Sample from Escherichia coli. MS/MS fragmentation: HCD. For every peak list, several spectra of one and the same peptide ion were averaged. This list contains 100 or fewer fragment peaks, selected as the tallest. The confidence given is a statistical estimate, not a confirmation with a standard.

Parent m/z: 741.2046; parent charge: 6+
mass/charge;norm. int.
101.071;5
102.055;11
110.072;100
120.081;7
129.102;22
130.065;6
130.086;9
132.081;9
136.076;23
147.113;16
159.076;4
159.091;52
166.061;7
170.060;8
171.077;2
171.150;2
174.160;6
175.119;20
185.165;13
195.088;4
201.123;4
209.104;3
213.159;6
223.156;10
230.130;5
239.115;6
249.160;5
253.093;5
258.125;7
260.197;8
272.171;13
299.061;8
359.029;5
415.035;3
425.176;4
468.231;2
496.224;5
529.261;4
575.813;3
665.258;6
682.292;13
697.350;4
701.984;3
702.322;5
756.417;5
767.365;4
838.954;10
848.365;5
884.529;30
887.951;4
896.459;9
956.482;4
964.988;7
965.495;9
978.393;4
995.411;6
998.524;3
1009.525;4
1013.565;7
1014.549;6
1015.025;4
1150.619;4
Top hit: WATHGEPSEVN[+0.9840]AHPHVSEHIVVVHN[+0.9840]GIIENHEPLREELK (confidence 0.80)
Ions assigned: 147.113 = y1 +K; 260.197 = y2 +L; 884.529 = y7; 1013.565 = y8 +E; 1150.619 = y9 +H; 575.813 = y9(2+); 697.350 = y11(2+) +EN; 838.954 = y14(2+) +GII; 896.459 = y15(2+) +N[+0.9840]; 964.988 = y16(2+) +H; 1014.549 = y17(2+) +V; 258.125 = b2 +WA; 496.224 = b4 +TH; 682.292 = b6 +GE; 995.411 = b9 +PSE; 701.984 = b19(3+); 129.102 = y1-H2O; 130.086 = y1-NH3; 887.951 = y15-NH3(2+); 956.482 = y16-NH3(2+); 848.365 = b8-H2O; 230.130 = a2; 468.231 = a4; 185.165 = int(IV-CO); 195.088 = int(HG); 209.104 = int(AH); 213.159 = int(IV); 239.115 = int(TH); 253.093 = int(HN[+0.9840]); 425.176 = int(THGE); 102.055 = E immonium; 110.072 = H immonium; 159.091 = W immonium; 702.322 = b19(3+) M+1; 965.495 = y16(2+) M+1